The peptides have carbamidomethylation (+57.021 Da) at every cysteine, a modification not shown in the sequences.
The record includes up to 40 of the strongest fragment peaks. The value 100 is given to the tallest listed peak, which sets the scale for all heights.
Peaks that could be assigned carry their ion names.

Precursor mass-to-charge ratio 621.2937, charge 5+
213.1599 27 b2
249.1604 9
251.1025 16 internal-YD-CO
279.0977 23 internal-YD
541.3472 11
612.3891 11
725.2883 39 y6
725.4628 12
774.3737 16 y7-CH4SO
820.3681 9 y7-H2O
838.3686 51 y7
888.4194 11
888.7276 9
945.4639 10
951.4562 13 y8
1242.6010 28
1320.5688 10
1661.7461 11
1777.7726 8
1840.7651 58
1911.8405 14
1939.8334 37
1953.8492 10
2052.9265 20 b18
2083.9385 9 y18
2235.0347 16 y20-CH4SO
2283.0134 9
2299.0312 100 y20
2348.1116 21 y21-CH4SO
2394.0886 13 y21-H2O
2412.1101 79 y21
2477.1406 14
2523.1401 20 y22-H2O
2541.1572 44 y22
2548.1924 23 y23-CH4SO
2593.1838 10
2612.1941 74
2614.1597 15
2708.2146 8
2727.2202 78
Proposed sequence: VLYDAEISQIHQSVTDTNVILSM[Oxidation]DNSR + a calcium ion in place of two protons (+37.947 Da) (site open)
Chance of being right: 40%
Lower-ranked matches: something else, probability 60%
Measured neutral mass: 3101.432 Da

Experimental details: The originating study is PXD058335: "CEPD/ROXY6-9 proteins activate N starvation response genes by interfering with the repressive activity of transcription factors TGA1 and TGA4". In terms of species, the sample is from Arabidopsis thaliana. The protein sample was treated with trypsin for digestion. Spectra were acquired on Q Exactive HF. Where isotope peaks gave a fragment's charge, it was converted to its singly charged m/z.